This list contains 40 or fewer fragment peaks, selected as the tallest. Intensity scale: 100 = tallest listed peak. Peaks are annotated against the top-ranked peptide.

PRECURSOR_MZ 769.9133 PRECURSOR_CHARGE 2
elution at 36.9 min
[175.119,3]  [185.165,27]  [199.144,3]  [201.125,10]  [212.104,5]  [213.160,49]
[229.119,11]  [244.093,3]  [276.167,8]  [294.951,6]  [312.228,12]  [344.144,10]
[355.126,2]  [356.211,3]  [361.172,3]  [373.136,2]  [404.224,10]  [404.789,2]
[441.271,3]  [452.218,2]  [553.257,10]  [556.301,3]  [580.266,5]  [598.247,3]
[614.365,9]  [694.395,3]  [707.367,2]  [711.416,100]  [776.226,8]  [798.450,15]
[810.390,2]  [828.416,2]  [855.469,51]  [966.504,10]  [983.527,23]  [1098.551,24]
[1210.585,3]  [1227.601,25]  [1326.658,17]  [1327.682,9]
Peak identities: 175.119 -> y1 +R, 276.167 -> y2 +T, 404.224 -> y3 +Q, 614.365 -> y5 +PL, 711.416 -> y6 +P, 798.450 -> y7 +S, 855.469 -> y8 +G, 983.527 -> y9 +Q, 1098.551 -> y10 +D, 1227.601 -> y11 +E, 1326.658 -> y12 +V, 213.160 -> b2 +IV, 312.228 -> b3 +V, 441.271 -> b4 +E, 556.301 -> b5 +D, 828.416 -> b8 +QGS, 694.395 -> y6-NH3, 966.504 -> y9-NH3, 1210.585 -> y11-NH3, 810.390 -> b8-H2O, 185.165 -> a2, 199.144 -> int. VV, 201.125 -> int. VE-CO, 229.119 -> int. VE, 244.093 -> int. DQ, 344.144 -> int. VED, 355.126 -> int. EDQ-H2O, 373.136 -> int. EDQ
First choice: IVVEDQGSPPLQTR, 99%
Modifications: none; Theoretical neutral mass: 1537.8100 Da; Precursor mass error: +1.3 ppm; Intensity explained: 88%; From protein: Protocadherin-12 (PCDH12, Q9NPG4); Position in protein: 675-688; Species: Homo sapiens; Residues the ladder does not order: I1-V2, P10-L11

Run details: Sample source (organism): Homo sapiens. The fragmentation method was HCD.